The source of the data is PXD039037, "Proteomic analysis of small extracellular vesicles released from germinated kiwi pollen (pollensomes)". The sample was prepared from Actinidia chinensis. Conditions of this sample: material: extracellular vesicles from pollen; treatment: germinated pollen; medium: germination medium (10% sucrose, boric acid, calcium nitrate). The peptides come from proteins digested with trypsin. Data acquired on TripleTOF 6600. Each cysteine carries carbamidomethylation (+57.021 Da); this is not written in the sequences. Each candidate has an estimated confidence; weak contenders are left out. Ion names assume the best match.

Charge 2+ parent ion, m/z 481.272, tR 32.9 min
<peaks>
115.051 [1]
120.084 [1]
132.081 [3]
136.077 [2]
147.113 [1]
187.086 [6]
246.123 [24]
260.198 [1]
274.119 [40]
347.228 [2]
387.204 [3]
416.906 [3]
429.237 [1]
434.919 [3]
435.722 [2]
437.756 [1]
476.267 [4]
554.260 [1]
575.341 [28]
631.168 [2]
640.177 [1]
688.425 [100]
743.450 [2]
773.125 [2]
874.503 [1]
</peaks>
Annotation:
147.113,y1
260.198,y2
347.228,y3
476.267,y4
575.341,y5
688.425,y6
874.503,y7
437.756,y7^2
274.119,b2
387.204,b3
429.237,y7-17^2
246.123,a2
Possible identities:
* SWIVESLK - 99%
Modifications: none | Intensity explained: 88% | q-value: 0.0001 | Protein: Aminotransferase (CEY00_Acc15040, A0A2R6QTN0) | Residues: 277-284 | Taxon: Actinidia chinensis